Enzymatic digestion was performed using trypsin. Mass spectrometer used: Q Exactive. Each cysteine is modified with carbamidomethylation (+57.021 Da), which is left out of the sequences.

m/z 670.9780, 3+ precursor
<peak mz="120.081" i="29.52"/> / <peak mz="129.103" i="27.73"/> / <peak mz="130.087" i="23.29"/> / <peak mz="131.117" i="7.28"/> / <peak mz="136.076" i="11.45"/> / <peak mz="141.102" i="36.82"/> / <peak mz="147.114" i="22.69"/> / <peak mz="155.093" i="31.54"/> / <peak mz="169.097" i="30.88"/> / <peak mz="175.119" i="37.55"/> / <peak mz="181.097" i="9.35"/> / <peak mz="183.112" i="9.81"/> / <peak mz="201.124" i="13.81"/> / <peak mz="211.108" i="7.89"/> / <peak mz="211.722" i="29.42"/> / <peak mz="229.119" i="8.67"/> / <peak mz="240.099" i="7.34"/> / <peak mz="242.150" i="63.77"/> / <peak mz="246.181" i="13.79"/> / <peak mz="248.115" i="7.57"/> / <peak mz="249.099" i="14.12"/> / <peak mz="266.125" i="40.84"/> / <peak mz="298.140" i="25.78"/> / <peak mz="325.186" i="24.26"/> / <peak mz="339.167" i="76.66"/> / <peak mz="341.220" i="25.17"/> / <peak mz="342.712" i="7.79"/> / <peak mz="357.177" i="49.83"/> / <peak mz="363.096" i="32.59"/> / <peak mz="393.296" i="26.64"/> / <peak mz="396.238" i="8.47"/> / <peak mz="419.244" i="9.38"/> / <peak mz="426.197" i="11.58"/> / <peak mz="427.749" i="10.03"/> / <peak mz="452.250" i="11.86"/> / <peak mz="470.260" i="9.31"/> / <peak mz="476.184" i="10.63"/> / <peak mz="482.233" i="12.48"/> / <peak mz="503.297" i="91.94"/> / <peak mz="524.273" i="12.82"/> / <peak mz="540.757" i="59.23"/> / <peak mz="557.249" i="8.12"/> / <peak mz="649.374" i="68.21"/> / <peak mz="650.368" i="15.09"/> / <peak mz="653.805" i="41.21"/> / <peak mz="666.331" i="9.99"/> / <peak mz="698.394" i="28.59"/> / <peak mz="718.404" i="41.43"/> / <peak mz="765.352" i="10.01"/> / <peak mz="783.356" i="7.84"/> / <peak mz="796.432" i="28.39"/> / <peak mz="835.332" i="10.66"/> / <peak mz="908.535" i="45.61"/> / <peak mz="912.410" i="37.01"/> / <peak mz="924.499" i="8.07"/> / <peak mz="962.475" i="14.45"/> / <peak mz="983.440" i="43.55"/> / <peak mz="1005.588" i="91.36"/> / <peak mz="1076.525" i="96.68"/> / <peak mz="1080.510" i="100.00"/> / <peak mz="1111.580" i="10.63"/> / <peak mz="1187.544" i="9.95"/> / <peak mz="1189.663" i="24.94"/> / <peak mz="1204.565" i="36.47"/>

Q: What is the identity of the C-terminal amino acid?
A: Lysine (K).

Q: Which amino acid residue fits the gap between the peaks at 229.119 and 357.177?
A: A gap of 128.058 fits glutamine (Q), residue mass 128.059.

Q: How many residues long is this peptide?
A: 17 residues in total.

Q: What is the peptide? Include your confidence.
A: EVQICSDVPAEQMDYVK
Match probability: 0.99

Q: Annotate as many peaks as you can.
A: 147.114 is y1, 246.181 is y2, 524.273 is y4, 783.356 is y6, 912.410 is y7, 983.440 is y8, 1080.510 is y9, 540.757 is y9(2+), 229.119 is b2, 357.177 is b3, 470.260 is b4, 129.103 is y1-H2O, 130.087 is y1-NH3, 765.352 is y6-H2O, 211.108 is b2-H2O, 339.167 is b3-H2O, 452.250 is b4-H2O, 201.124 is a2, 298.140 is int. PAE, 363.096 is int. CSD, 426.197 is int. PAEQ, 476.184 is int. ICSD, 136.076 is Y immonium
Likely co-fragmented peptide: LQVPAGAANPSPPIGPALGQR [z=3] - 175.119 is y1, 242.150 is b2, 341.220 is b3, 698.394 is y7, 908.535 is y9, 1005.588 is y10, 1189.663 is y12